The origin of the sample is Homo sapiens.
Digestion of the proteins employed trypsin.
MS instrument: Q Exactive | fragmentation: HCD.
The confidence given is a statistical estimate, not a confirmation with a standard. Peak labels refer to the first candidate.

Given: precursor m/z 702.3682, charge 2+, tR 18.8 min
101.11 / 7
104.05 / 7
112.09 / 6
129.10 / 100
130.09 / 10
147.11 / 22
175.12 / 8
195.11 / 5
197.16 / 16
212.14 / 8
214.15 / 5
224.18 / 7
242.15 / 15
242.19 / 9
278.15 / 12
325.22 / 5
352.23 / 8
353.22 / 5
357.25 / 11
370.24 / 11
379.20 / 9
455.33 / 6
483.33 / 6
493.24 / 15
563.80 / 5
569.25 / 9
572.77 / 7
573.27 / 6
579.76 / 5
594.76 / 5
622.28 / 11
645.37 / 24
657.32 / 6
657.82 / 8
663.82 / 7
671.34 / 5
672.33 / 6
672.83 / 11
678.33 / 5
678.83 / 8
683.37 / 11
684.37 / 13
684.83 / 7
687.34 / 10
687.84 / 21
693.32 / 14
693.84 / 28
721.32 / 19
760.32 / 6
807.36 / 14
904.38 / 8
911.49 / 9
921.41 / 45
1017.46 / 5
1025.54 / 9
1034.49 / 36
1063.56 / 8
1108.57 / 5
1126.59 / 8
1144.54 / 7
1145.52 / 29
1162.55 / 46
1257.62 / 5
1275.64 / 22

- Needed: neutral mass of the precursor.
  1402.722 Da; that is (m/z − 1.00728) times 2.

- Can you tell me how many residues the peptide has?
  12 residues long.

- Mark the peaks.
  y1 147.11; y2 278.15; y3 379.20; y4 493.24; y5 622.28; y6 693.32; y7 807.36; y8 921.41; y9 1034.49; y10 1162.55; y11 1275.64; b2 242.19; b3 370.24; b4 483.33; b8 911.49; b9 1025.54; b10 1126.59; b10(2+) 563.80; b11 1257.62; y1-H2O 129.10; y1-NH3 130.09; y8-NH3 904.38; y9-NH3 1017.46; y10-H2O 1144.54; y10-NH3 1145.52; y10-H2O(2+) 572.77; y10-NH3(2+) 573.27; b2-H2O 224.18; b3-H2O 352.23; b3-NH3 353.22; b10-H2O 1108.57; a1 101.11; a4 455.33; internal-IQ-CO 214.15; internal-IQ 242.15; immonium M 104.05

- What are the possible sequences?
  KIQINNAENTMK
Match probability: 99%
Other contenders: none close

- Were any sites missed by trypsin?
  The number of missed sites is 1: after K1.

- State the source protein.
  Laminin subunit alpha-4 (LAMA4, Q16363), residues 336 to 347.